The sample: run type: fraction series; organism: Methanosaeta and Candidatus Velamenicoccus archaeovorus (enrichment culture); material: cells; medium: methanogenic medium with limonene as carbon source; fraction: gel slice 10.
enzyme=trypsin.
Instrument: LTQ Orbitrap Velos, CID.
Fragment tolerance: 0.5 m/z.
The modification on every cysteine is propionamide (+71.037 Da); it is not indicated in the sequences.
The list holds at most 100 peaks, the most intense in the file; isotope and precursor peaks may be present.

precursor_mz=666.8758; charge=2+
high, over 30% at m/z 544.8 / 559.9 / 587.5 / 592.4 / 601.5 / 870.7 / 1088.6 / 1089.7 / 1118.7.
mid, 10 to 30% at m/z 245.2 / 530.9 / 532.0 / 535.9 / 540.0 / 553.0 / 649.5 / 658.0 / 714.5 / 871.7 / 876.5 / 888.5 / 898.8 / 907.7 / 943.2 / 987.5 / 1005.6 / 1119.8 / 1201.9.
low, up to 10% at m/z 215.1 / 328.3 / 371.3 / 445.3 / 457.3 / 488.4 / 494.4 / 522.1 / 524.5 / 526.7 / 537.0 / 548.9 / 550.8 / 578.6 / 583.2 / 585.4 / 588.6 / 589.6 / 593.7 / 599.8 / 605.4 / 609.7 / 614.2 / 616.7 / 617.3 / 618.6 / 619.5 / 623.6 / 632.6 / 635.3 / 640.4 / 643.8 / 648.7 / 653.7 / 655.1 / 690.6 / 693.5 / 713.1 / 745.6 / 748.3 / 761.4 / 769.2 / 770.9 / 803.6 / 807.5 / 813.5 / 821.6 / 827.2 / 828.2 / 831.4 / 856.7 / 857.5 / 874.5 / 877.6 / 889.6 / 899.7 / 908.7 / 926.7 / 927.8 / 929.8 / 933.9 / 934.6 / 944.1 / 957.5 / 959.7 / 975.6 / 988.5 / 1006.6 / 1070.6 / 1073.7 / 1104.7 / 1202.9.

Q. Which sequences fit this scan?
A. TIIEKECSILI, 99%

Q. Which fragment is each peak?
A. y2+ at 245.2, b3+ at 328.3, y4+ at 445.3, b4+ at 457.3, b9++ at 544.8, y9++ at 559.9, b5+ at 585.4, b10++ at 601.5, prec-H2O++ at 658.0, b6+ at 714.5, y7+ at 876.5, y7+ isotope at 877.6, b7+ at 888.5, b7+ isotope at 889.6, b8-H2O+ at 957.5, b8+ at 975.6, y8-H2O+ at 987.5, y8+ at 1005.6, y8+ isotope at 1006.6, b9-H2O+ at 1070.6, b9+ at 1088.6, b9+ isotope at 1089.7, y9+ at 1118.7, y9+ isotope at 1119.8

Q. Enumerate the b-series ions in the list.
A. b3, b4, b5, b6, b7, b8, b9 and b10.

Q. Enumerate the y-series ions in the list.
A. y2, y4, y7, y8 and y9.

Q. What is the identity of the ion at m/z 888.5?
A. m/z 888.5 is identified as b7+, representing the first 7 residues (TIIEKEC), charge 1+.